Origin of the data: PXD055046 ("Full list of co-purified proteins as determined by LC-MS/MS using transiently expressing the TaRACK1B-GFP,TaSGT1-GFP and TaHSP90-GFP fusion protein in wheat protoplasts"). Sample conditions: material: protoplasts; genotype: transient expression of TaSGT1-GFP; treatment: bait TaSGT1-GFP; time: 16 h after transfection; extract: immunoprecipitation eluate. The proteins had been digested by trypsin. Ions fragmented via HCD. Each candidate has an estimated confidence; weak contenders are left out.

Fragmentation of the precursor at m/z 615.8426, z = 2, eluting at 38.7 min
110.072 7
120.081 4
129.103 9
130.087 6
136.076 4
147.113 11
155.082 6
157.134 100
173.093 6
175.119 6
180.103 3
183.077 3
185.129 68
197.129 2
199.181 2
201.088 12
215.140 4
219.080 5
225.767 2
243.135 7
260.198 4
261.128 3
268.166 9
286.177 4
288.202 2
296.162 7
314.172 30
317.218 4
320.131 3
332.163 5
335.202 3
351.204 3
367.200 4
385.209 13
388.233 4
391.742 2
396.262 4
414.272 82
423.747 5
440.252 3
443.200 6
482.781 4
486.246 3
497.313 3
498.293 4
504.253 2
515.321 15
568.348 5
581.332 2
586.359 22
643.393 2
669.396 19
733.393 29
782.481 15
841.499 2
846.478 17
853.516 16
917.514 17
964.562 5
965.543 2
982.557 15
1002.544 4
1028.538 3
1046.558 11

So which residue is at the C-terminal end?
That is lysine (K).

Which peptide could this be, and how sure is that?
ALEALM[+15.9949]ATPGLK
ID confidence: near certain, 99%

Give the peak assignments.
y1 (147.113) | y2 (260.198) | y3 (317.218) | y4 (414.272) | y5 (515.321) | y6 (586.359) | y7 (733.393) | y7^2+ (367.200) | y8 (846.478) | y8^2+ (423.747) | y9 (917.514) | y10 (1046.558) | b2 (185.129) | b3 (314.172) | b4 (385.209) | b5 (498.293) | y1-H2O (129.103) | y1-NH3 (130.087) | y4-H2O (396.262) | y5-H2O (497.313) | y6-H2O (568.348) | y7-CH4SO (669.396) | y7-CH4SO^2+ (335.202) | y8-CH4SO (782.481) | y8-CH4SO^2+ (391.742) | y9-CH4SO (853.516) | y10-CH4SO (982.557) | b3-H2O (296.162) | b6-CH4SO (581.332) | a2 (157.134) | a3 (286.177) | int. PG (155.082) | int. AT (173.093) | int. EA-H2O (183.077) | int. EA (201.088) | int. LE-CO (215.140) | int. M[+15.9949]A (219.080) | int. LE (243.135) | int. LM[+15.9949] (261.128) | int. PGL (268.166) | int. ALM[+15.9949] (332.163)

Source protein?
Elongation factor Tu (CFC21_092695, A0A9R1LJ63), residues 239 to 250; it is shared, with other genes numbering 2.

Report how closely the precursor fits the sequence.
Theoretical m/z 615.8418; mass error +1.4 ppm.

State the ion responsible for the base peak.
At m/z 157.134 the ion is a2, which denotes the first 2 residues (AL), charge 1+, minus CO.

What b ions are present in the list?
b2, b3, b4 and b5.